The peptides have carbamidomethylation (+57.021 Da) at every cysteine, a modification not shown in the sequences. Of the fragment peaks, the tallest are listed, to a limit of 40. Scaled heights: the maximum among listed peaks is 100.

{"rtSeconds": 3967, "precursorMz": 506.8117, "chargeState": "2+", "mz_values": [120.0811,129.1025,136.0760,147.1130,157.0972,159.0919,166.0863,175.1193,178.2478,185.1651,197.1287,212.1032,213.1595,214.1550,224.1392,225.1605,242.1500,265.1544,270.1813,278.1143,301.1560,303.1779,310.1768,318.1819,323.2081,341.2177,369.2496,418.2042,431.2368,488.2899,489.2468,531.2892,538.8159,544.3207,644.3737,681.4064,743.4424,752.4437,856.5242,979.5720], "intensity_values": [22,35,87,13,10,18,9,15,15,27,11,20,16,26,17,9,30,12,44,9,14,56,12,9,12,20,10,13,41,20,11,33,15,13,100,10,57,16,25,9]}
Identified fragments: {"y1": 175.1193, "y2": 303.1779, "y3": 418.2042, "y4": 531.2892, "y5": 644.3737, "y6": 743.4424, "y7": 856.5242, "b2": 157.0972, "b3": 270.1813, "b4": 369.2496, "a2": 129.1025, "internal VL-CO": 185.1651, "internal VL": 213.1595}
Sequences that fit:
  GVLVILDQR - almost certain
Mods: none; Molecular formula: C45H81N13O13; Calculated monoisotopic mass: 1011.6077 Da; Precursor mass error: +1.2 ppm; Intensity explained: 47%; Bonds covered: 7 of 8; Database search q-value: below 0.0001; Neutral mass: 1011.609 Da
Likely also present: GGYYPNLANLGHLK (3+), giving y1 147.1130, b3 278.1143, y6 681.4064, y7 752.4437, y9 979.5720

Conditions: Species of origin: Moorella thermoacetica ATCC 39073. Sample conditions: strain: ATCC 39073. The digestion used trypsin. Tandem mass spectra were obtained on Orbitrap Fusion Lumos by means of HCD fragmentation.